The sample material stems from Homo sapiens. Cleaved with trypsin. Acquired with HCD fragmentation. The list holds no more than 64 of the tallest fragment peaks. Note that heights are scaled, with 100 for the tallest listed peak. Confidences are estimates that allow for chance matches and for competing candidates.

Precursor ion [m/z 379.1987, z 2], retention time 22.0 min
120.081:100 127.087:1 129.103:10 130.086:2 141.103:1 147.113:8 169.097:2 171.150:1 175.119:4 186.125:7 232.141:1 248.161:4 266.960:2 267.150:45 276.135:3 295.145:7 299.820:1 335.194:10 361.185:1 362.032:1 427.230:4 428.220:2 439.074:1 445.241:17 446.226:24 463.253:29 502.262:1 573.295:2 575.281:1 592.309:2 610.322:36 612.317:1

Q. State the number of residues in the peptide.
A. 6 residues in total.

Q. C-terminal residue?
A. K = lysine.

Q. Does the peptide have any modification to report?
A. No, none to report.

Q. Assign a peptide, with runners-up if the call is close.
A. FFQSTK, probability 99%

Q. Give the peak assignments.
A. 120.081 F immonium | 129.103 y1-H2O | 130.086 y1-NH3 | 147.113 y1 | 248.161 y2 | 267.150 a2 | 276.135 internal FQ | 295.145 b2 | 335.194 y3 | 445.241 y4-H2O | 446.226 y4-NH3 | 463.253 y4 | 592.309 y5-H2O | 610.322 y5

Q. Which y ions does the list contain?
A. y1, y2, y3, y4 and y5.

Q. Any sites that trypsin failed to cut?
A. There are none.